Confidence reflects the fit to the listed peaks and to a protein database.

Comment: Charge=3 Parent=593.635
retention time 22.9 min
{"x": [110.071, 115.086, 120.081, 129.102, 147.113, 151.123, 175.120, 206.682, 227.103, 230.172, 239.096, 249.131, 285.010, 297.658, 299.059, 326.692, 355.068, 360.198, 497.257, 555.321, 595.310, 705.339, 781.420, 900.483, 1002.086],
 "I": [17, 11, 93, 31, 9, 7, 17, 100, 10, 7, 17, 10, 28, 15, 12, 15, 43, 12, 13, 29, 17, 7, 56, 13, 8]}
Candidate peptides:
1. IRVGEPEFQEPHGQR | 99%
Modifications: none; Formula: C77H119N25O24; Monoisotopic mass: 1777.8860 Da; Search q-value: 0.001; Protein match: DNA-directed RNA polymerase subunit beta (PF1564, Q8U0M3); Protein positions: 67-81; Taxon: Pyrococcus furiosus; Observed mass: 1777.883 Da
Peak assignments:
mz,ion
175.120,y1
360.198,y3
497.257,y4
249.131,y4++
297.658,y5++
555.321,b5
326.692,b6++
781.420,b7
705.339,y6-H2O
227.103,EP internal
110.071,imm(H)
120.081,imm(F)

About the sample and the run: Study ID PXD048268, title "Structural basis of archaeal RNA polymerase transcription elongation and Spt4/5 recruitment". Source organism: Pyrococcus furiosus. Recorded for this sample: material: His-tag affinity eluate from cell lysate; genotype: His-tagged rpoD (RNA polymerase subunit D); treatment: pulldown bait: His-tagged RNA polymerase; time: 12 hours growth; medium: half-strength SME with yeast extract, peptone, pyruvate; setting: 95 °C, anaerobic. Enzyme used for proteolysis: trypsin. The instrument used was Q Exactive HF.